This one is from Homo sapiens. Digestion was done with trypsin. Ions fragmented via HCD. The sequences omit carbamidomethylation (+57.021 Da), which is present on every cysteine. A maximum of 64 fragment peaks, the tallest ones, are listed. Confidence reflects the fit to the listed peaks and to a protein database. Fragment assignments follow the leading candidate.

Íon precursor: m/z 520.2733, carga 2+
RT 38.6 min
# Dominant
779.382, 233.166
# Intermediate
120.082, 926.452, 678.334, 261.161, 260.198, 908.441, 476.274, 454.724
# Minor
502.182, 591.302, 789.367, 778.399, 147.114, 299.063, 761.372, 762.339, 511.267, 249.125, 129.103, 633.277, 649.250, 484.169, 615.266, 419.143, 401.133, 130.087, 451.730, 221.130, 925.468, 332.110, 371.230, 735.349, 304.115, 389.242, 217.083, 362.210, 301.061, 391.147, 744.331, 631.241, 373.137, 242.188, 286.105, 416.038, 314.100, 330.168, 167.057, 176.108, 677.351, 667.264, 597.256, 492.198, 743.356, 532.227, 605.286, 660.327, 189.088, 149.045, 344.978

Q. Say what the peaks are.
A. 120.082 is imm F | 129.103 is y1-H2O | 130.087 is y1-NH3 | 147.114 is y1 | 189.088 is int TS | 217.083 is int SE | 221.130 is int FT-CO | 233.166 is a2 | 242.188 is y2-H2O | 249.125 is int FT | 260.198 is y2 | 261.161 is b2 | 286.105 is int TSN[+0.9840]-H2O | 304.115 is int TSN[+0.9840] | 314.100 is int N[+0.9840]SE-H2O | 330.168 is int SEI | 332.110 is int N[+0.9840]SE | 362.210 is b3 | 371.230 is y3-H2O | 389.242 is y3 | 391.147 is int TSN[+0.9840]S | 419.143 is int SN[+0.9840]SE | 454.724 is y8-H2O^2 | 476.274 is y4 | 511.267 is parent-H2O^2 | 591.302 is y5 | 660.327 is y6-H2O | 678.334 is y6 | 761.372 is y7-H2O | 762.339 is b7-H2O | 779.382 is y7 | 908.441 is y8-H2O | 926.452 is y8

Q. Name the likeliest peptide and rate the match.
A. IFTSN[+0.9840]SEIK
Posterior probability: 99%

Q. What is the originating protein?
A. Probable methyltransferase-like protein 25 (METTL25, Q8N6Q8), residues 397 to 405.

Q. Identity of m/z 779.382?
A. mz=779.382; ion=y7; description=the last 7 residues (TSNSEIK), charge 1+

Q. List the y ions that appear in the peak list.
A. y1, y2, y3, y4, y5, y6, y7 and y8.